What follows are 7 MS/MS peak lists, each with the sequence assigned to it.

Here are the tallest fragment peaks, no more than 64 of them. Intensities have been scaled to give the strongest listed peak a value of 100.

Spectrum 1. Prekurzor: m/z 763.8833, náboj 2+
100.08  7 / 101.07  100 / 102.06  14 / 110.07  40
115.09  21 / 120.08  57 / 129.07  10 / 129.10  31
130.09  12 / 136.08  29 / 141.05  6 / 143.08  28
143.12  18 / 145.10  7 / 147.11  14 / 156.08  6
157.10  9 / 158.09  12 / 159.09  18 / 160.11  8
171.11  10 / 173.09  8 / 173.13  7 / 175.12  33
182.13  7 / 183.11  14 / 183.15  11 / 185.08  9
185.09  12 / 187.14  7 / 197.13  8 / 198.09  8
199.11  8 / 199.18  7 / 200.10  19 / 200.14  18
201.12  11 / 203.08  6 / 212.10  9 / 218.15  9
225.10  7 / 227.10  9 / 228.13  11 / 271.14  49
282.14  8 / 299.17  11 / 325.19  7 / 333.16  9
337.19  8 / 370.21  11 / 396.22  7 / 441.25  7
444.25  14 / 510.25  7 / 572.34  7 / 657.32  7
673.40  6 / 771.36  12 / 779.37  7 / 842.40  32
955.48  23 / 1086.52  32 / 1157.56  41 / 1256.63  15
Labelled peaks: y1 +R at 175.12, y4 +MGF at 510.25, y5 +F at 657.32, y6 +N at 771.36, y7 +A at 842.40, y8 +I at 955.48, y9 +M at 1086.52, y10 +A at 1157.56, y11 +V at 1256.63, b2 +AA at 143.08, b3 +Q at 271.14, b4 +V at 370.21, b5 +A at 441.25, y1-NH3 at 158.09, a2 at 115.09, internal-AQV at 299.17, internal-ANF at 333.16, imm(Q) at 101.07, imm(F) at 120.08
First choice: AAQVAMIANFMGFR - near certain, 99%
Modifications: none
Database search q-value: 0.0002
Order not fixed by the main ion series: M11-F13

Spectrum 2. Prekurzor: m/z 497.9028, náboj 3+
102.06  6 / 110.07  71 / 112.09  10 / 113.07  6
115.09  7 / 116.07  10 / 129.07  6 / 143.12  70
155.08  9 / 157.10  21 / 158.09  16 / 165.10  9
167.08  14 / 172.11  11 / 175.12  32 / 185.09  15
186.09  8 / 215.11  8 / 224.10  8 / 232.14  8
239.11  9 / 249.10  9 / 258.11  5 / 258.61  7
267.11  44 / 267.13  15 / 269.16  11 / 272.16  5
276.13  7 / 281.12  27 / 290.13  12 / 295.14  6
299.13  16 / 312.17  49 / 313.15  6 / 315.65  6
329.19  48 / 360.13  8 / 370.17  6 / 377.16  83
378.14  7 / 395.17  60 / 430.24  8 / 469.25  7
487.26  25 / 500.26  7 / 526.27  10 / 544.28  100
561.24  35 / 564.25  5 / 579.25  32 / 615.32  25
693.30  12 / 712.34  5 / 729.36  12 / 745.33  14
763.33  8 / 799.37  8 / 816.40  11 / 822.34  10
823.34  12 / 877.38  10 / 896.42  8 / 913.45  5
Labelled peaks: y1 +R at 175.12, y2 +G at 232.14, y3 +P at 329.19, y3++ at 165.10, y4 +T at 430.24, y5 +G at 487.26, y6 +G at 544.28, y7 +A at 615.32, y8 +N at 729.36, y9 +S at 816.40, y10 +P at 913.45, b2 +HE at 267.11, b3 +Q at 395.17, b5 +PS at 579.25, b5++ at 290.13, b7 +PS at 763.33, b8 +N at 877.38, y1-NH3 at 158.09, y2-NH3 at 215.11, y3-NH3 at 312.17, y5-H2O at 469.25, y6-H2O at 526.27, y8-NH3 at 712.34, y9-NH3 at 799.37, y10-NH3 at 896.42, b2-H2O at 249.10, b3-H2O at 377.16, b3-NH3 at 378.14, b5-H2O at 561.24, b5-H2O++ at 281.12, b7-H2O at 745.33, a2 at 239.11, internal-AG at 129.07, internal-PG at 155.08, internal-PS-CO at 157.10, internal-PS-H2O at 167.08, internal-PS at 185.09, internal-NA at 186.09, internal-EQ at 258.11, internal-QPS-H2O at 295.14, internal-PSN at 299.13, internal-QPS at 313.15, internal-PSNA at 370.17, imm(E) at 102.06, imm(H) at 110.07, imm(R-NH3) at 112.09
First choice: HEQPSPSNAGGTPGR - near certain, 99%
Modifications: none
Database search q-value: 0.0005
Order not fixed by the main ion series: H1-E2, P4-S5

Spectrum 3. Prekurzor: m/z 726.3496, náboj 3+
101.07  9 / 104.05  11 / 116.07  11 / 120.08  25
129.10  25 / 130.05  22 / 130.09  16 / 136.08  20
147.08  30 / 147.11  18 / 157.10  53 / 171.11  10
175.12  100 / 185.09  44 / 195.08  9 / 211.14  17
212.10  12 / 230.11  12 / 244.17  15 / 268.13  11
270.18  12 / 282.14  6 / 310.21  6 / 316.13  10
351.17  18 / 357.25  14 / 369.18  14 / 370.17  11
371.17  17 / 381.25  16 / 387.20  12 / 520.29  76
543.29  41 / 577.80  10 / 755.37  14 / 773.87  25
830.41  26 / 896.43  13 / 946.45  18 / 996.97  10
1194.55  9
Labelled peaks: y1 +R at 175.12, y3 +PD at 387.20, y5 +GV at 543.29, y7 +PD at 755.37, y9++ +KR at 520.29, y10++ +D at 577.80, y13++ +YND at 773.87, y14++ +I at 830.41, y16++ +TM at 946.45, y17++ +T at 996.97, b2 +SP at 185.09, y3-NH3 at 370.17, b3-H2O at 268.13, b4-H2O at 369.18, a2 at 157.10, imm(M) at 104.05, imm(Y) at 136.08
First choice: SPTTMIYNDDKRPDGVPDR - near certain, 99%
Modifications: none
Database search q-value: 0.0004
Order not fixed by the main ion series: S1-P2, T4-M5, Y7-D9, K11-R12, P13-D14, G15-V16, P17-D18

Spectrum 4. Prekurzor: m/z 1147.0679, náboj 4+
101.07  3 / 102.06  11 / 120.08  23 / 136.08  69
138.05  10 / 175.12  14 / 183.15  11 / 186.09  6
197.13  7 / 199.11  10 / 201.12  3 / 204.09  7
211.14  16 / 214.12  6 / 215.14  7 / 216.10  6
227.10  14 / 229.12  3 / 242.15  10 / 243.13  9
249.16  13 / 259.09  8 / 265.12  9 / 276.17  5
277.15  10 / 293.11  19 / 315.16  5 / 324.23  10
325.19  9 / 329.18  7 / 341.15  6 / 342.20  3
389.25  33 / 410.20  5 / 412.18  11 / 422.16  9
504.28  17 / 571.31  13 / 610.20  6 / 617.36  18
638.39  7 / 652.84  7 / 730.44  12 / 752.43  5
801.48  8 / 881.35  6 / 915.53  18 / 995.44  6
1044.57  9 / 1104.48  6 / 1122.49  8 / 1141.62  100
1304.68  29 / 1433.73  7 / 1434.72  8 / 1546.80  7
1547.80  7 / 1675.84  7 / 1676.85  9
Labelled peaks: y1 +R at 175.12, y2 +T at 276.17, y3 +L at 389.25, y4 +D at 504.28, y5 +L at 617.36, y6 +I at 730.44, y7 +A at 801.48, y8 +N at 915.53, y9 +E at 1044.57, y10 +P at 1141.62, y10++ at 571.31, y11 +Y at 1304.68, y11++ at 652.84, y12 +E at 1433.73, y13 +L at 1546.80, y14 +E at 1675.84, b2 +IY at 277.15, b8 at 881.35, b10 +LQ at 1122.49, b10-H2O at 1104.48, a2 at 249.16, internal-PL-CO at 183.15, internal-QG at 186.09, internal-LT-H2O at 197.13, internal-PE-CO at 199.11, internal-SL at 201.12, internal-PL at 211.14, internal-NV at 214.12, internal-LT at 215.14, internal-TN at 216.10, internal-PE at 227.10, internal-EV at 229.12, internal-LQ at 242.15, internal-EL at 243.13, internal-EE at 259.09, internal-YE-CO at 265.12, internal-YE at 293.11, internal-TNV at 315.16, internal-PLL at 324.23, internal-NPL at 325.19, internal-SLQ at 329.18, internal-PEN at 341.15, internal-VEL at 342.20, internal-PENA at 412.18, internal-YEE at 422.16, internal-PLLTNV at 638.39, imm(Q) at 101.07, imm(E) at 102.06, imm(F) at 120.08, imm(Y) at 136.08, y12 isotope at 1434.72, y13 isotope at 1547.80, y14 isotope at 1676.85
First choice: IYEDSDASLQLQGFYEEVANPLLTNVELEYPENAILDLTR - very likely, 90%
Modifications: none
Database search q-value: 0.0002
Order not fixed by the main ion series: I1-Y2, E3-S8, L9-Q10, L11-V26

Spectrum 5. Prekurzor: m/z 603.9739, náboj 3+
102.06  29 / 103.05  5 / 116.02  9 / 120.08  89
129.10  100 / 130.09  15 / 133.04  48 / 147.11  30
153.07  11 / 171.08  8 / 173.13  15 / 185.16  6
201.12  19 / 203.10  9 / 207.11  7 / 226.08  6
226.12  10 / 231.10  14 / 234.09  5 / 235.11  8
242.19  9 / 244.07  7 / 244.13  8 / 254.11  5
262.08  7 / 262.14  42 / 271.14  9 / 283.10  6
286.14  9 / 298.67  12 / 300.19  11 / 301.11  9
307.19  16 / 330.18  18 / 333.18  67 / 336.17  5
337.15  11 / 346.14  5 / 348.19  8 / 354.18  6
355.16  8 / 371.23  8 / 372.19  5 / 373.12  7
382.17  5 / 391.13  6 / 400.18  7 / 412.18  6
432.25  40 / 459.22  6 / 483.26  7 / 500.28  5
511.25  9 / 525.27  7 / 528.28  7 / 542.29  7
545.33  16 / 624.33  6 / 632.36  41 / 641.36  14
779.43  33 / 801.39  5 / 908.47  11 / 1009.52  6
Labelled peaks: y1 +K at 147.11, y2 +D at 262.14, y3 +A at 333.18, y4 +V at 432.25, y5 +L at 545.33, y6 +S at 632.36, y7 +F at 779.43, y8 +E at 908.47, y9 +T at 1009.52, b2 +IK at 242.19, b3 +E at 371.23, b5 +NG at 542.29, b6 +V at 641.36, b7 +C[Carbamidomethyl] at 801.39, y1-H2O at 129.10, y1-NH3 at 130.09, y2-H2O at 244.13, b5-NH3 at 525.27, b6-NH3 at 624.33, internal-SL-CO at 173.13, internal-SL at 201.12, internal-TE-CO at 203.10, internal-FS-CO at 207.11, internal-TE at 231.10, internal-C[Carbamidomethyl]T-CO at 234.09, internal-FS at 235.11, internal-C[Carbamidomethyl]T-H2O at 244.07, internal-C[Carbamidomethyl]T at 262.08, internal-NGV at 271.14, internal-ENG-H2O at 283.10, internal-VAD at 286.14, internal-SLV at 300.19, internal-ENG at 301.11, internal-FSL-H2O at 330.18, internal-FSL at 348.19, internal-KEN-H2O at 354.18, internal-KEN at 372.19, internal-C[Carbamidomethyl]TE-H2O at 373.12, internal-C[Carbamidomethyl]TE at 391.13, internal-ENGV at 400.18, imm(E) at 102.06, imm(F) at 120.08, imm(C(cam)) at 133.04
First choice: IKENGVC[Carbamidomethyl]TEFSLVADK - near certain, 99%
Modifications: carbamidomethylation on C7
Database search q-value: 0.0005
Order not fixed by the main ion series: I1-K2, N4-G5

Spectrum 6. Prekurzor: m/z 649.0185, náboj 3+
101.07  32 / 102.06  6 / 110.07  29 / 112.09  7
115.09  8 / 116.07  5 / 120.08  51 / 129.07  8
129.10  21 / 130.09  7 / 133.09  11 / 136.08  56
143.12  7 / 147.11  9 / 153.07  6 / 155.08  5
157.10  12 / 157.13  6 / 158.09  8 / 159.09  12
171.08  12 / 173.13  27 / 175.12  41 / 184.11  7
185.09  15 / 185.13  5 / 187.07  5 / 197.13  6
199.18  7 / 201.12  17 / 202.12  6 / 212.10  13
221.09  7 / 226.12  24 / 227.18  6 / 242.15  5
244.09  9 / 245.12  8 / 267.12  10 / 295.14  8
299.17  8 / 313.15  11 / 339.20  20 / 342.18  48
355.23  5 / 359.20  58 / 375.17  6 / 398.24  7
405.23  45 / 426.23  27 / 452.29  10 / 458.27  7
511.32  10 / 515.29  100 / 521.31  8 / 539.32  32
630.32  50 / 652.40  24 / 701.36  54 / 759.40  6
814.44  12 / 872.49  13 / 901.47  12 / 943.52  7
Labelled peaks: y1 +R at 175.12, y3 +PS at 359.20, y4 +V at 458.27, y5 +G at 515.29, y6 +D at 630.32, y7 +A at 701.36, y8 +L at 814.44, y9 +S at 901.47, b2 +SP at 185.09, b3 +Q at 313.15, b4 +L at 426.23, b5 +L at 539.32, b6 +I at 652.40, b8 +YG at 872.49, b9 +A at 943.52, y1-NH3 at 158.09, y2-NH3 at 245.12, y3-NH3 at 342.18, b3-H2O at 295.14, b5-H2O at 521.31, a2 at 157.10, a4 at 398.24, a5 at 511.32, internal-GA at 129.07, internal-LA-CO at 157.13, internal-SL-CO at 173.13, internal-LA at 185.13, internal-AD at 187.07, internal-VP at 197.13, internal-LL-CO at 199.18, internal-SL at 201.12, internal-YG at 221.09, internal-PQ at 226.12, internal-LL at 227.18, internal-QL at 242.15, internal-ADG at 244.09, internal-PQL at 339.20, internal-QLL at 355.23, internal-PQLL at 452.29, imm(Q) at 101.07, imm(R-NH3) at 112.09, imm(Y) at 136.08
First choice: SPQLLIYGATSLADGVPSR - near certain, 99%
Modifications: none
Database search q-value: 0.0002
Order not fixed by the main ion series: S1-P2, Y7-G8, P17-S18

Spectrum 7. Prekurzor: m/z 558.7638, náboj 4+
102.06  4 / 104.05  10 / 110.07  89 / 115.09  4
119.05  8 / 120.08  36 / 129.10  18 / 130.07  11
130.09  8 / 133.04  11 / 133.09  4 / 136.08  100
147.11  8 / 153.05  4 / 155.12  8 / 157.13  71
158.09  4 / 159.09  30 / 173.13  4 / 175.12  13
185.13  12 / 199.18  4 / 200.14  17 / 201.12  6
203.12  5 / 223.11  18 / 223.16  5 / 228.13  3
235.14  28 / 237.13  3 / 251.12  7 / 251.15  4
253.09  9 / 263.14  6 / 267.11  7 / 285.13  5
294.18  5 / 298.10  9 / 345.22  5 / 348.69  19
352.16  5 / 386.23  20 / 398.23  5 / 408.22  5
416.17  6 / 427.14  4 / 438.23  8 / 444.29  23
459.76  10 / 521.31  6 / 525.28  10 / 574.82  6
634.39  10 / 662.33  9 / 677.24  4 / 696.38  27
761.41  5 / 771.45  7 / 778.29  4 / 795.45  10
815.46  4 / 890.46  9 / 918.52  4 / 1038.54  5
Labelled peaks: y1 +R at 175.12, y3 +LG at 345.22, y4 +V at 444.29, y6 +HD at 696.38, y6++ at 348.69, y7 +V at 795.45, y7++ at 398.23, y9 +GW at 1038.54, b2 +AI at 185.13, y1-NH3 at 158.09, a2 at 157.13, internal-IS-CO at 173.13, internal-IS at 201.12, internal-VH at 237.13, internal-HD at 253.09, internal-HE at 267.11, internal-C[Carbamidomethyl]H at 298.10, internal-VHD at 352.16, internal-C[Carbamidomethyl]HE at 427.14, imm(E) at 102.06, imm(M) at 104.05, imm(H) at 110.07, imm(C(cam)) at 133.04, imm(Y) at 136.08, imm(W) at 159.09
First choice: AISYC[Carbamidomethyl]HETMTGWVHDVLGR - very likely, 90%
Modifications: carbamidomethylation on C5
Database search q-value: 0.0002
Order not fixed by the main ion series: A1-I2, S3-T10, G11-W12, H14-D15, L17-G18

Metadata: The sample derives from Rattus norvegicus. Scent marks, urine or clitoral gland extracts diluted in 25 mM ammonium bicarbonate, in-solution trypsin digestion; nanoLC C18 (50 cm) 3-40% acetonitrile gradient, Q Exactive or Q Exactive HF, DDA top-10 HCD, label-free quantification. Digestion: trypsin.